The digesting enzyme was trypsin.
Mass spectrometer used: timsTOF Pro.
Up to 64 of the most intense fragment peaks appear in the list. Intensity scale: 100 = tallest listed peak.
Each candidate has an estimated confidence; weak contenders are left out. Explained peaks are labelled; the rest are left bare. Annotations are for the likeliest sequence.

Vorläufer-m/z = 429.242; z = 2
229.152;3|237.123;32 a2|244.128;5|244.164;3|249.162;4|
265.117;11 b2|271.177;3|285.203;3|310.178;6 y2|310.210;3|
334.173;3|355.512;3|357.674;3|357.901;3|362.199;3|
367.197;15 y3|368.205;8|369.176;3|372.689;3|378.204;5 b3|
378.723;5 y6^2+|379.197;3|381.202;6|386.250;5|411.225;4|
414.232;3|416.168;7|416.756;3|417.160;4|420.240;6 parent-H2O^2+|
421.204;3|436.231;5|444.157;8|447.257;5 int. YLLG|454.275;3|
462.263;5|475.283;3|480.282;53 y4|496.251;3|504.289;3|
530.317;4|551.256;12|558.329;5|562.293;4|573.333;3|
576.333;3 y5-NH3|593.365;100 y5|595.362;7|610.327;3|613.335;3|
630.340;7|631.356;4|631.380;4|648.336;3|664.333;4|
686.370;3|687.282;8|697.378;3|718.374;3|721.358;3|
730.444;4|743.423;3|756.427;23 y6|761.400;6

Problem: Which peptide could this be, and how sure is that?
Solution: TYLLGYK
How sure: 0.98

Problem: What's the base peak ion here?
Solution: That peak, m/z 593.365, is y5: the last 5 residues (LLGYK), charge 1+.

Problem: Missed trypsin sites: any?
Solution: Count: 0.

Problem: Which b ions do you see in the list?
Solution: b2 and b3.